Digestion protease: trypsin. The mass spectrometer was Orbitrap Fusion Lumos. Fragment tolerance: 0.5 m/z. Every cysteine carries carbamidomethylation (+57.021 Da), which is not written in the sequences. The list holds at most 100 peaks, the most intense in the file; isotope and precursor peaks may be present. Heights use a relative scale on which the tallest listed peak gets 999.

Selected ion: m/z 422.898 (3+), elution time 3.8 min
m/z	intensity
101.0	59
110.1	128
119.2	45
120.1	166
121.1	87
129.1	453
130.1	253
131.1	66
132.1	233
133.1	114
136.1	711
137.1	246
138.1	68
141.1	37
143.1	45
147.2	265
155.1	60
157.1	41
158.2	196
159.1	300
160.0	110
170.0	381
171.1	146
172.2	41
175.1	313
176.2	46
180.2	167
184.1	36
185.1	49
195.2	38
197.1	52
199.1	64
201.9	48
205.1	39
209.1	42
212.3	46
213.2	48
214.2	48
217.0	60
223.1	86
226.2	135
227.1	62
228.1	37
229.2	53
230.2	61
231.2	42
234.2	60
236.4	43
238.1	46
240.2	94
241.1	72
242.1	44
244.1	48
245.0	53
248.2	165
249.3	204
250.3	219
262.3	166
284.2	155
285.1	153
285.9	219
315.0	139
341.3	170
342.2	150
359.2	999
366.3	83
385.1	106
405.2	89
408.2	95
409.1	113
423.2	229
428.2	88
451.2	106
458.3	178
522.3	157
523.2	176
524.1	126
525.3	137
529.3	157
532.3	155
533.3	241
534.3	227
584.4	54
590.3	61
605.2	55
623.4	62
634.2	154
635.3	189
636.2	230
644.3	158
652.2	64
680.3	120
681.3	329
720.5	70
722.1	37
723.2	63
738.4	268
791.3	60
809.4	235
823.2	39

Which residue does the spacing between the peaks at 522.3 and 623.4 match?
The difference is 101.1, which corresponds to threonine (T), residue mass 101.0.

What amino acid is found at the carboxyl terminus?
Arginine (R).

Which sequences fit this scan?
KPAPGATDAVPSR 99%

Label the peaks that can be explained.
[(359.2, "y(3)"), (175.1, "y(1)"), (738.4, "b(8)"), (809.4, "b(9)"), (458.3, "y(4)"), (180.2, "y(3) 2+"), (644.3, "y(6)"), (522.3, "b(6)"), (529.3, "y(5)"), (226.2, "b(2) or b(5) 2+"), (451.2, "b(5)"), (405.2, "b(9) 2+"), (623.4, "b(7)"), (244.1, "y(2)-H2O"), (209.1, "b(2)-NH3"), (157.1, "y(1)-H2O")]

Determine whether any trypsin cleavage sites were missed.
Missed sites: 0.

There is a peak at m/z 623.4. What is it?
m/z 623.4 is due to b(7), that is, the first 7 residues (KPAPGAT), charge 1+.